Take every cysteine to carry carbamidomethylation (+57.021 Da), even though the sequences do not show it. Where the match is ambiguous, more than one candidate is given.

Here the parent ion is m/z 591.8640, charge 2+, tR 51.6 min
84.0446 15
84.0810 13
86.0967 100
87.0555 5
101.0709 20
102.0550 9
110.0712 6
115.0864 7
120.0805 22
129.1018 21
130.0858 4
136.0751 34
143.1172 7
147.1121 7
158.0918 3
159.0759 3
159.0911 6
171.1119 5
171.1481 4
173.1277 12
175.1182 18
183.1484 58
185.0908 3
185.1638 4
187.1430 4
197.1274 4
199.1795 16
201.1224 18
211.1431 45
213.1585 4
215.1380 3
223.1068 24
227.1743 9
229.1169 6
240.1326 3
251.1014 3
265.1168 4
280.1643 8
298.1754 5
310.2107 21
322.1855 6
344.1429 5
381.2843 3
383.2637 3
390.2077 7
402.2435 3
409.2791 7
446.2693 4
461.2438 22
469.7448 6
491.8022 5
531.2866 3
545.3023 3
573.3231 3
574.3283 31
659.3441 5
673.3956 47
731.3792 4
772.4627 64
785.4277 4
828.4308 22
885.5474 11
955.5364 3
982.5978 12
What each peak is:
y1+ +R	175.1182
y3+ +TN	390.2077
y4+ +A	461.2438
y5+ +L	574.3283
y6+ +V	673.3956
y7+ +V	772.4627
y8+ +I	885.5474
y9+ +P	982.5978
y9++	491.8022
b2+ +LS	201.1224
b3+ +P	298.1754
y1-NH3+	158.0918
b3-H2O+	280.1643
a2+	173.1277
int. PI-CO	183.1484
int. SP	185.0908
int. IV-CO	185.1638
int. PI	211.1431
int. IV	213.1585
int. PIV	310.2107
int. VVLA	383.2637
int. PIVV	409.2791
imm. L/I	86.0967
imm. N	87.0555
Proposed sequence: LSPIVVLATNR
Confidence in the match: 99%
Chemical formula: C53H95N15O15 | Precursor error: +0.2 ppm | Explained intensity: 60% | Bond coverage: 8 of 10 | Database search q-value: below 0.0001 | Protein: RuvB-like helicase (PTTT1_LOCUS55560, A0A8J9TPZ0) | Residues the ladder does not order: L1-S2, T9-N10

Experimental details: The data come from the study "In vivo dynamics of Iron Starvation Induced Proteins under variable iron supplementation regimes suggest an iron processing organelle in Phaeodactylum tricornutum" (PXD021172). Derived from Phaeodactylum tricornutum. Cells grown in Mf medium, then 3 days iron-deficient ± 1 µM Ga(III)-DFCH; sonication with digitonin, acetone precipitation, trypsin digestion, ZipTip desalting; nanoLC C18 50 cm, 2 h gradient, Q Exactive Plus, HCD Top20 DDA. enzyme=trypsin. The experiment used Q Exactive Plus as its mass spectrometer.